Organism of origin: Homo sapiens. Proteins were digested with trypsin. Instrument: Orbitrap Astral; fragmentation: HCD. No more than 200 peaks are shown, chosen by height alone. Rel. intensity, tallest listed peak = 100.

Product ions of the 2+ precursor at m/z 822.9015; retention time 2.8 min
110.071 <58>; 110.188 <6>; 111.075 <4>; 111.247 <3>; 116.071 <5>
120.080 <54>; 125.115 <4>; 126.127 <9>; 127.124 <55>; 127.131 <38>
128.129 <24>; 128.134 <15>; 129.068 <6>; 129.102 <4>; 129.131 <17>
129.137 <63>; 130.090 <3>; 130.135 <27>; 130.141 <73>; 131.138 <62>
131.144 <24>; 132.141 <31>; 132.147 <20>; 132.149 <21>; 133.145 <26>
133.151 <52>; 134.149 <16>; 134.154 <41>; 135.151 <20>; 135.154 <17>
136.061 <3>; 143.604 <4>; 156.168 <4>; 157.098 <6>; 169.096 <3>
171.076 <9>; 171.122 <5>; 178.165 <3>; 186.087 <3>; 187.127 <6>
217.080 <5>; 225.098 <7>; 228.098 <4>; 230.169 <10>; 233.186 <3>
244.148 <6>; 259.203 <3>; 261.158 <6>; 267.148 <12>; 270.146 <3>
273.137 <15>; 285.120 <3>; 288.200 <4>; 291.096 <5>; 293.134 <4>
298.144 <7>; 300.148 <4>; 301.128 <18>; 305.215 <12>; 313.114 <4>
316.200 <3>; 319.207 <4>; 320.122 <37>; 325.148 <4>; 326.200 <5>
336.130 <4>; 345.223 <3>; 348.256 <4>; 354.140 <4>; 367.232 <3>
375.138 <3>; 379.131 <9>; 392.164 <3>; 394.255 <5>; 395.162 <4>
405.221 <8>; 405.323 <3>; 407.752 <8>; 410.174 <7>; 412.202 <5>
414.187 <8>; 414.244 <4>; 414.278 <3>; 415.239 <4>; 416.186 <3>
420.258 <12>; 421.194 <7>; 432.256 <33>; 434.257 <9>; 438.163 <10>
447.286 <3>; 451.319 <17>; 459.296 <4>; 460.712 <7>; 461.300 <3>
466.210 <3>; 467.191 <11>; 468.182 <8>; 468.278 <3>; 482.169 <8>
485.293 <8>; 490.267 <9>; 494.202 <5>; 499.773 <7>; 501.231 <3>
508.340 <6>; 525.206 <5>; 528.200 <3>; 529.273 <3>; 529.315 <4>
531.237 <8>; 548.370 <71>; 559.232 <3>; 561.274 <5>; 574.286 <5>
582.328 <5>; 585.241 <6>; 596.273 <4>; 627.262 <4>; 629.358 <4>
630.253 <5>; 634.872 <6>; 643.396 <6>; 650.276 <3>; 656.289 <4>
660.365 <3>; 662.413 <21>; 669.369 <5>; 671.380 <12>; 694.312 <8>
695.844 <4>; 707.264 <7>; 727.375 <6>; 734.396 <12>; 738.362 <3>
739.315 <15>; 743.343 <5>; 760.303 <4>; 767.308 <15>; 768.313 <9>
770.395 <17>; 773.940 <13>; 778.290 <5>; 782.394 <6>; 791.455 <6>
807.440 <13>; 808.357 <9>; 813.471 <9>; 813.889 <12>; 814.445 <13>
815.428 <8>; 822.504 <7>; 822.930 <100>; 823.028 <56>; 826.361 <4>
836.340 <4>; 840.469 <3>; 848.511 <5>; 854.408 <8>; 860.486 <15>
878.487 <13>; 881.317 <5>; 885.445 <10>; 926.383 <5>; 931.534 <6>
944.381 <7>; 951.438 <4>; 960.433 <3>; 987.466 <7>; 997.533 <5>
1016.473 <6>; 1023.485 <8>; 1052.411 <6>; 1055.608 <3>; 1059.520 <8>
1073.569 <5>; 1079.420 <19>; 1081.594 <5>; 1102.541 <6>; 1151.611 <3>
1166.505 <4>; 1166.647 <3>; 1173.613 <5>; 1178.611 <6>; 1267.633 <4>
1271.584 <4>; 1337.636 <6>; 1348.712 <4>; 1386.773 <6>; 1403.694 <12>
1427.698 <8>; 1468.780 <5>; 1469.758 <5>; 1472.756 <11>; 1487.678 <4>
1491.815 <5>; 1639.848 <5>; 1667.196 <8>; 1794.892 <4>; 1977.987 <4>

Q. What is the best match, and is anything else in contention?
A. GDFFYHSENPK(+304.21) (very high)

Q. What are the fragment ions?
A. 110.071 immonium H, 111.075 immonium H M+1, 120.080 immonium F, 126.127 reporter ion, 127.124 reporter ion, 127.131 reporter ion, 128.129 reporter ion, 128.134 reporter ion, 129.131 reporter ion, 129.137 reporter ion, 130.135 reporter ion, 130.141 reporter ion, 131.138 reporter ion, 131.144 reporter ion, 132.141 reporter ion, 132.147 reporter ion, 132.149 reporter ion, 133.145 reporter ion, 133.151 reporter ion, 134.149 reporter ion, 134.154 reporter ion, 135.151 reporter ion, 135.154 reporter ion, 305.215 tag ion, 320.122 b3, 336.130 int. HSE-H2O, 354.140 int. HSE, 451.319 y1, 467.191 b4, 468.182 int. HSEN, 548.370 y2, 630.253 b5, 662.413 y3, 739.315 a6, 767.308 b6, 768.313 b6 M+1, 791.455 y4, 813.889 parent-H2O²⁺, 836.340 b7-H2O, 878.487 y5, 997.533 y6-H2O, 1079.420 b9-H2O, 1178.611 y7, 1472.756 y9

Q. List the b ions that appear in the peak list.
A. b3, b4, b5 and b6.

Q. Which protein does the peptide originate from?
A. Transmembrane protein 43 (TMEM43, Q9BTV4), residues 222 to 232.

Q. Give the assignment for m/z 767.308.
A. You are looking at b6 at m/z 767.308, which corresponds to the first 6 residues (GDFFYH), charge 1+.